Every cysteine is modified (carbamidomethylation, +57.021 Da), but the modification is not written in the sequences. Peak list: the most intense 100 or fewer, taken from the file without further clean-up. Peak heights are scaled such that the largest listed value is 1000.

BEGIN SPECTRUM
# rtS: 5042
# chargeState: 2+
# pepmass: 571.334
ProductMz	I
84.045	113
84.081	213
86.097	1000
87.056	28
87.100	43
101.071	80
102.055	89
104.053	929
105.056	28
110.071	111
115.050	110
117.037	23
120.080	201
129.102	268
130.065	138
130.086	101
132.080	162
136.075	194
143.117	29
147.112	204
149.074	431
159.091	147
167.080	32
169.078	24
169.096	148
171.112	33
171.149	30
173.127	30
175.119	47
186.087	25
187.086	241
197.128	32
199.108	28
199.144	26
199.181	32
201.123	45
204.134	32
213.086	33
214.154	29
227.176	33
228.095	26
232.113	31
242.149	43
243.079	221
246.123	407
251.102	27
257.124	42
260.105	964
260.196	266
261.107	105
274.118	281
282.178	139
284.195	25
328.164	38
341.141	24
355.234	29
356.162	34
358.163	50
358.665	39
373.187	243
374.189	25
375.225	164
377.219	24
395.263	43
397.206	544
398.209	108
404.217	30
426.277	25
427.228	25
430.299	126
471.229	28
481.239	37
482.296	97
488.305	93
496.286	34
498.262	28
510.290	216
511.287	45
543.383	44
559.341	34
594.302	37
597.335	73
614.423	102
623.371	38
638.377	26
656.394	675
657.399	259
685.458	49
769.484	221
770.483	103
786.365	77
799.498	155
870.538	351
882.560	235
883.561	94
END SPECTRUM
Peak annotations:
- 147.112: y1 +K
- 260.196: y2 +I
- 375.225: y3 +D
- 488.305: y4 +I
- 559.341: y5 +A
- 656.394: y6 +P
- 769.484: y7 +L
- 882.560: y8 +I
- 260.105: b2 +MQ
- 373.187: b3 +I
- 129.102: y1-H2O
- 130.086: y1-NH3
- 243.079: b2-NH3
- 356.162: b3-NH3
- 232.113: a2
- 169.096: PA internal
- 199.181: IL-CO internal
- 214.154: QI-CO internal
- 227.176: IL internal
- 242.149: QI internal
- 282.178: LPA internal
- 355.234: QIL internal
- 395.263: ILPA internal
- 397.206: PAID internal
- 510.290: PAIDI internal
- 84.045: imm(Q-NH3)
- 84.081: imm(K-NH3)
- 86.097: imm(L/I)
- 101.071: imm(Q)
- 104.053: imm(M)
- 87.100: imm(L/I) iso1
- 105.056: imm(M) iso1
- 261.107: b2 iso1
- 374.189: b3 iso1
- 398.209: PAID internal iso1
- 657.399: y6 iso1
- 770.483: y7 iso1
- 883.561: y8 iso1
Call: MQILPAIDIK
Estimated confidence: 0.99
Formula: C52H92N12O14S; Theoretical neutral mass: 1140.6577 Da; Backbone bonds with an ion: 8 of 9; Protein match: 1-(5-phosphoribosyl)-5-[(5-phosphoribosylamino)methylideneamino] imidazole-4-carboxamide isomerase (hisA, Q8DTR2); Protein positions: 1-10; Neutral mass: 1140.653 Da

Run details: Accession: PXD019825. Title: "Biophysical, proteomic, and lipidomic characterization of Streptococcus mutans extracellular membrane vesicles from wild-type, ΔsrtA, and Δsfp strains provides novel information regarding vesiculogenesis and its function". The sample was taken from Streptococcus mutans serotype C. Sample details: material: cytoplasmic membrane; medium: Terleckyj defined medium; genotype: srtA deletion. Peptides were generated by digestion with trypsin. Instrument | Q Exactive HF.